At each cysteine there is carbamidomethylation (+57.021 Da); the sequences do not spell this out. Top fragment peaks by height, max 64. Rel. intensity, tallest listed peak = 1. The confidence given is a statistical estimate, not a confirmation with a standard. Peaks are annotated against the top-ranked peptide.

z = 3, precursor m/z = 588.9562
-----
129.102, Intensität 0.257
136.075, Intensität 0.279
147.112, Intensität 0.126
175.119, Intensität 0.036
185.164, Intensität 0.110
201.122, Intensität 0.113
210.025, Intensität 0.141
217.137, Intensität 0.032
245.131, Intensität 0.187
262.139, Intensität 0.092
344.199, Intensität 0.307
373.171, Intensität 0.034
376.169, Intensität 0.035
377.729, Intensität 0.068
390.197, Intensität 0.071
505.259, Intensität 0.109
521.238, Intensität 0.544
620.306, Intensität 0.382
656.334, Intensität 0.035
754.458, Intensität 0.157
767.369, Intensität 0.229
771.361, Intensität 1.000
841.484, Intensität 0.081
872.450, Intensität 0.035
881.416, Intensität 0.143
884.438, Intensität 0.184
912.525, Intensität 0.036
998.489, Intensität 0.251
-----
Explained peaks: 147.112 [y1], 262.139 [y2], 390.197 [y3], 521.238 [y4], 620.306 [y5], 767.369 [y6], 881.416 [y7], 656.334 [b6], 771.361 [b7], 884.438 [b8], 998.489 [b9], 129.102 [y1-H2O], 373.171 [y3-NH3]
Possible peptides:
1) ERLAADDLNFVMQDK [firm, 99%]
Modified residues: none | Monoisotopic mass: 1763.8512 Da | Error: -2.5 ppm | Explained intensity: 66% | Cleavages seen: 9 of 14 | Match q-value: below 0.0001 | Species: Pseudomonas putida | Neutral mass: 1763.847 Da | Order taken from the database: E1-D6

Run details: The sample derives from Pseudomonas putida KT2440. The enzyme used for digestion was trypsin. Tandem mass spectra were obtained on LTQ Orbitrap XL.